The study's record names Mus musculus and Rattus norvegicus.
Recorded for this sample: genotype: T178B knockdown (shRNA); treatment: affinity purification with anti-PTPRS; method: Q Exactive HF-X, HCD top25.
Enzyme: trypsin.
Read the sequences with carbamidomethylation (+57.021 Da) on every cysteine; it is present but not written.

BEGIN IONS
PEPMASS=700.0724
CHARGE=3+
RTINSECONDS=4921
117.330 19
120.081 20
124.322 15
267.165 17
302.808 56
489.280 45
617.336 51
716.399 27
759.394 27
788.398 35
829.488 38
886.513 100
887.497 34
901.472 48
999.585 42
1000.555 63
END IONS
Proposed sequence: LPGQYSLAAVVLGLVQSLNR
Estimated confidence: 90%
Mass error: +0.4 ppm | Matched intensity: 69% | Bonds covered: 9 of 19 | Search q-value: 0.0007 | Measured neutral mass: 2097.195 Da | Order not shown by the fragments: L1-L7, S17-R20
Fragment ions: y8 = 886.513, b10 = 1000.555, y5 = 617.336, b9 = 901.472, y4 = 489.280, y9 = 999.585, y7 = 829.488, y6 = 716.399, b7 = 759.394